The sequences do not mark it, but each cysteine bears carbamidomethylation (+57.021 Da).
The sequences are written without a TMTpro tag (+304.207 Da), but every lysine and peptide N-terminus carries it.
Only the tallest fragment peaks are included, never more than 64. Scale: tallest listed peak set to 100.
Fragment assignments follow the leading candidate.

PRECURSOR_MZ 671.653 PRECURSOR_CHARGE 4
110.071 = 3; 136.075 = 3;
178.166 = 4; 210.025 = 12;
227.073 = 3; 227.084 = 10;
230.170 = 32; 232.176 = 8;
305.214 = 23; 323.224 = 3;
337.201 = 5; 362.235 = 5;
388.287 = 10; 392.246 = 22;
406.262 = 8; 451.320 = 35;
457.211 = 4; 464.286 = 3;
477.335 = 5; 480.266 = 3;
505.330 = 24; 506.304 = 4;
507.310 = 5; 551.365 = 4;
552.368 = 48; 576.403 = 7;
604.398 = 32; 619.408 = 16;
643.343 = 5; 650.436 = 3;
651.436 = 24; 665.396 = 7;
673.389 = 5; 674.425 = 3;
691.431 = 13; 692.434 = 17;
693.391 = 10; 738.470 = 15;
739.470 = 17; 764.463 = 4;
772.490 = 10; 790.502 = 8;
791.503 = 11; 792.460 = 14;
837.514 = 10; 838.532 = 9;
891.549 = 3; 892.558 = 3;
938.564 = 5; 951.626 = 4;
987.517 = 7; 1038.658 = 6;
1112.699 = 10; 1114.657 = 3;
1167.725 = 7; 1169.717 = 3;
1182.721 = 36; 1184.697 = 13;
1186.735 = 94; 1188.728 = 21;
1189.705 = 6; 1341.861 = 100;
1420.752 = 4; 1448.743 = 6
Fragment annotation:
y1 451.320
y2-NH3 505.330
whole tag 305.214
y3 619.408
y7-NH3^2 691.431
b6 987.517
b10 1448.743
b3^2 337.201
b3 673.389
b9^2 643.343
a10 1420.752
immonium Y 136.075
Potential peptides:
* RPDGQELQGYLAKPAK, 90%
Modifications: only the fixed ones; Molecular formula: C102[13C]21H202N26[15N]6O33; Theoretical neutral mass: 2682.5639 Da; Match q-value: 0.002; Order not fixed by the main ion series: R1-D3, G4-E6, L7-G9, L11-K13, P14-A15

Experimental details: enzyme=trypsin. Mass spectrometer: Orbitrap Exploris 480. Multiply charged fragments may be listed at their singly charged m/z, since the data were charge-deconvoluted.